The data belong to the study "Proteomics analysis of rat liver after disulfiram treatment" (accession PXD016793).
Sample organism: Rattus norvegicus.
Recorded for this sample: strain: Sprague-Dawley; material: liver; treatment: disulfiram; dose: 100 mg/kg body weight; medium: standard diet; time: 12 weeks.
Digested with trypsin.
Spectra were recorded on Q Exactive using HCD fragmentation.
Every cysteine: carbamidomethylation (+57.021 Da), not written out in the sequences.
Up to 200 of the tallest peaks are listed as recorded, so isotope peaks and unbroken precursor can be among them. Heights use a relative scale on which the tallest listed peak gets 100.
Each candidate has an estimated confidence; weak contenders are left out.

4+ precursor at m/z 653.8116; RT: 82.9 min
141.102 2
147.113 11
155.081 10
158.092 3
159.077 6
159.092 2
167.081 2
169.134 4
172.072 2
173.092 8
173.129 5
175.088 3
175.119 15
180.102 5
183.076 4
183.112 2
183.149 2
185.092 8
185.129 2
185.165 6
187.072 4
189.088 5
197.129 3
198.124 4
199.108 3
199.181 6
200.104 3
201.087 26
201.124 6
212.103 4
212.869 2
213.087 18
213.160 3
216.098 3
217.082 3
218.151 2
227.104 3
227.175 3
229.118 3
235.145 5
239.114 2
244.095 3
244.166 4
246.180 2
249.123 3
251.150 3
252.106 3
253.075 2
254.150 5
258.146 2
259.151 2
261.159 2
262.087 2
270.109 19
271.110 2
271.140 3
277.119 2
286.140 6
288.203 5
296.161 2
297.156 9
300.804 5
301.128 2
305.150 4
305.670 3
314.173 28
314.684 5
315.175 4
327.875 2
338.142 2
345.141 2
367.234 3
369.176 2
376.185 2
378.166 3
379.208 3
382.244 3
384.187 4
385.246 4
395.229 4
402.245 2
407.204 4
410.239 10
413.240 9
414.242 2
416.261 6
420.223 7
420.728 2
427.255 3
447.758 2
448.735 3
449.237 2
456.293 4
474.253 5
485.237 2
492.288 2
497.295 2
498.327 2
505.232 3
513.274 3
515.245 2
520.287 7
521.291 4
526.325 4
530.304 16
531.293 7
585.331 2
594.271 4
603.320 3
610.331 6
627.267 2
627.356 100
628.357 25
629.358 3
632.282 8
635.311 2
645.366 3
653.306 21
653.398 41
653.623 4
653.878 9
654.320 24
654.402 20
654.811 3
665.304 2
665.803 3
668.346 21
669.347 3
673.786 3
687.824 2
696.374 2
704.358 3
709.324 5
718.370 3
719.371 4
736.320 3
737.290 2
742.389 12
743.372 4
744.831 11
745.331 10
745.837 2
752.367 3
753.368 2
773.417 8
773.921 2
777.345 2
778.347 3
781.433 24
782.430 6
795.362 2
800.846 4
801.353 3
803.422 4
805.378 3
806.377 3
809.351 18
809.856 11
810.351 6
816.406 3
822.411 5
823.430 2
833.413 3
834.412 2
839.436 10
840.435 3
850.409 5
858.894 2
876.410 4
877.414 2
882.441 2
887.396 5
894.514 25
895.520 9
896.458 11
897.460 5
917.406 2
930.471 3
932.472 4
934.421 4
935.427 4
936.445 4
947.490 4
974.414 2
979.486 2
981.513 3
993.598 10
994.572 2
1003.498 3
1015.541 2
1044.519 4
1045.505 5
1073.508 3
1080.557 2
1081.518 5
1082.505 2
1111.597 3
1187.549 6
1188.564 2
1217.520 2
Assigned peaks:
| m/z | ion |
|---|---|
| 175.119 | y1 |
| 288.203 | y2 |
| 416.261 | y3 |
| 530.304 | y4 |
| 627.356 | y5 |
| 742.389 | y6 |
| 839.436 | y7 |
| 420.223 | y7^2+ |
| 896.458 | y8 |
| 448.735 | y8^2+ |
| 635.311 | y16^3+ |
| 159.077 | b2 |
| 515.245 | b5 |
| 709.324 | b7 |
| 822.411 | b8 |
| 936.445 | b9 |
| 1073.508 | b10 |
| 1187.549 | b11 |
| 594.271 | b11^2+ |
| 744.831 | b13^2+ |
| 809.351 | b14^2+ |
| 858.894 | b15^2+ |
| 887.396 | b16^2+ |
| 158.092 | y1-NH3 |
| 513.274 | y4-NH3 |
| 610.331 | y5-NH3 |
| 305.670 | y5-NH3^2+ |
| 254.150 | b3-H2O |
| 369.176 | b4-H2O |
| 805.378 | b8-NH3 |
| 736.320 | b13-NH3^2+ |
| 800.846 | b14-NH3^2+ |
| 244.166 | a3 |
| 270.109 | internal GPD |
| 286.140 | internal EVG |
| 159.092 | imm. W |
| 271.110 | internal GPD iso1 |
| 420.728 | y7^2+ iso1 |
| 449.237 | y8^2+ iso1 |
| 628.357 | y5 iso1 |
| 629.358 | y5 iso2 |
| 745.331 | b13^2+ iso1 |
| 745.837 | b13^2+ iso2 |
| 801.353 | b14-NH3^2+ iso1 |
| 809.856 | b14^2+ iso1 |
| 810.351 | b14^2+ iso2 |
| 840.435 | y7 iso1 |
| 897.460 | y8 iso1 |
Proposed sequence: ASIDQGHINHNWDEVGPDPNQLR (99%)
Formula: C111H166N36O38; Theoretical neutral mass: 2611.2164 Da; Matched intensity: 34%; Backbone bonds with an ion: 17 of 22; Measured neutral mass: 2611.217 Da; Cleavage: one end was not made by the enzyme; Stretches of unproven order: A1-S2, I3-Q5, G6-H7, W12-D13